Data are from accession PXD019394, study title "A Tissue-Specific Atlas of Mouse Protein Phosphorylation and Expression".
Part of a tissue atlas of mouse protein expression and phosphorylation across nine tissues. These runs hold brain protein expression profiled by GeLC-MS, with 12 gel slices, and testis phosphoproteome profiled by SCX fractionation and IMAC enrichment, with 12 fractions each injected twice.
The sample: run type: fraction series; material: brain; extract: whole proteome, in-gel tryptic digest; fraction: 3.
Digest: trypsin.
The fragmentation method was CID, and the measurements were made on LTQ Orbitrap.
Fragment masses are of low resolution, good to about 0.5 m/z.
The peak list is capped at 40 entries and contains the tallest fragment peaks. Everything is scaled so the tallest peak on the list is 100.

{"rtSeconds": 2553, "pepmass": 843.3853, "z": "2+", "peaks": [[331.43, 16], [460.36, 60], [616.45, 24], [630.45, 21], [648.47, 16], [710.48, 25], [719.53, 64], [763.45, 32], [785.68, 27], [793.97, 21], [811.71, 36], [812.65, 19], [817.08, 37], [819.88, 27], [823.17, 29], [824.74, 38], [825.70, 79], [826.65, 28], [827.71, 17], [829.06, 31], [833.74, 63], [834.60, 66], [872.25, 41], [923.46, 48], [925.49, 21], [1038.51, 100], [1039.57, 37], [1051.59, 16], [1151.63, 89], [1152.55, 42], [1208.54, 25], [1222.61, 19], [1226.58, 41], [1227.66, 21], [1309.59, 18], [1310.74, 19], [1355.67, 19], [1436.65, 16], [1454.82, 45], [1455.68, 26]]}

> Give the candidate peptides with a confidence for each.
{"FTQSALDC(cam)M(ox)GVEVGR": 0.99}

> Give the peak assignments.
  331.43 y(3)
  460.36 y(4)
  616.45 y(6)
  630.45 b(6)-H2O
  648.47 b(6)
  710.48 y(13)-H2O^2+
  719.53 y(13)^2+
  763.45 y(7)
  834.60 parent-H2O^2+
  923.46 y(8)
  1038.51 y(9)
  1039.57 y(9) 13C
  1151.63 y(10)
  1152.55 y(10) 13C
  1208.54 b(11)-H2O
  1222.61 y(11)
  1226.58 b(11)
  1227.66 b(11) 13C
  1309.59 y(12)
  1310.74 y(12) 13C
  1355.67 b(12)
  1436.65 b(13)-H2O
  1454.82 b(13)
  1455.68 b(13) 13C